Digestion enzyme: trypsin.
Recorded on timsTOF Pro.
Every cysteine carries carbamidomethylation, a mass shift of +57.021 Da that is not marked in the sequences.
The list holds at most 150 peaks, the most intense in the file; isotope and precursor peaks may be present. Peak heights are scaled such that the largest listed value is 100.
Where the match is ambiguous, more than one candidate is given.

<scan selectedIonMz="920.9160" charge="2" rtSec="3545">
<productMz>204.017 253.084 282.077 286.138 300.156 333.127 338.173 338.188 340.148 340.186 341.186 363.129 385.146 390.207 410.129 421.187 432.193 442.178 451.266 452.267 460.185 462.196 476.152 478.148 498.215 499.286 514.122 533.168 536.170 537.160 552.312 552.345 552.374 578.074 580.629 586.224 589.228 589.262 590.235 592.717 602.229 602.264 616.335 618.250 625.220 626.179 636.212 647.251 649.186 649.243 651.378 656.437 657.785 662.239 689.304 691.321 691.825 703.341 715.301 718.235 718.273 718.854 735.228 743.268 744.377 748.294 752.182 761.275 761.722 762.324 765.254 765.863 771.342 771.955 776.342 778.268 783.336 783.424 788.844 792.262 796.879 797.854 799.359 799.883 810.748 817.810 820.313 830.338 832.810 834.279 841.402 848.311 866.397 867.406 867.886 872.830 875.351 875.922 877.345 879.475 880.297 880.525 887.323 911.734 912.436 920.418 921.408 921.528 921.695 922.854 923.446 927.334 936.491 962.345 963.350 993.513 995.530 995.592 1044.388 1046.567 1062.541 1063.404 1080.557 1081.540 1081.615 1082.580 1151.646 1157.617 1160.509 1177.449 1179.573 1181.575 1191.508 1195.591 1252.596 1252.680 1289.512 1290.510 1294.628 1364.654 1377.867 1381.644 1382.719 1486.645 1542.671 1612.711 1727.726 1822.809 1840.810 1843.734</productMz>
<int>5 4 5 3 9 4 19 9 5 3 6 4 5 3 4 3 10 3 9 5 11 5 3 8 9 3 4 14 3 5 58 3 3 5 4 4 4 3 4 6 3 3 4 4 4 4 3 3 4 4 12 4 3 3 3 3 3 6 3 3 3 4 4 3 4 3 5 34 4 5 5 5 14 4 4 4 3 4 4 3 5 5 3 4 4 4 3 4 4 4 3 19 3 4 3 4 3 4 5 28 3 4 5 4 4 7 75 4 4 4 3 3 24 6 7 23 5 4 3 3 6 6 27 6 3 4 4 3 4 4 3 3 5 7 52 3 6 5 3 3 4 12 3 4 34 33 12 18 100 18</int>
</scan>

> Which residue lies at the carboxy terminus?
R (arginine).

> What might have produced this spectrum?
IDACEGDSGGPMVTLYR, secure

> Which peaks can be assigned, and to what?
300.156 is b3, 338.188 is y2, 432.193 is a4, 442.178 is b4-H2O, 451.266 is y3, 452.267 is y3 isotope, 460.185 is b4, 552.312 is y4, 589.228 is b5, 651.378 is y5, 691.321 is y13 2+, 691.825 is y13 2+ isotope, 743.268 is b7-H2O, 761.275 is b7, 762.324 is y14-H2O 2+, 771.342 is y14 2+, 797.854 is y15-H2O 2+, 820.313 is a8, 848.311 is b8, 879.475 is y7, 887.323 is b9-H2O, 936.491 is y8, 962.345 is b10, 963.350 is b10 isotope, 993.513 is y9, 1062.541 is y10-H2O, 1080.557 is y10, 1195.591 is y11, 1252.596 is y12, 1289.512 is b13, 1290.510 is b13 isotope, 1381.644 is y13, 1612.711 is y15, 1727.726 is y16, 1840.810 is precursor

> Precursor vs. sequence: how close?
The theoretical value, m/z 920.9138, yields a relative error of +2.3 ppm.

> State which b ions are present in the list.
b3, b4, b5, b7, b8, b10 and b13.

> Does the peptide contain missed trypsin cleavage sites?
No missed sites.

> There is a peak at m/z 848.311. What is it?
The signal at m/z 848.311 corresponds to b8, namely the first 8 residues (IDACEGDS), charge 1+.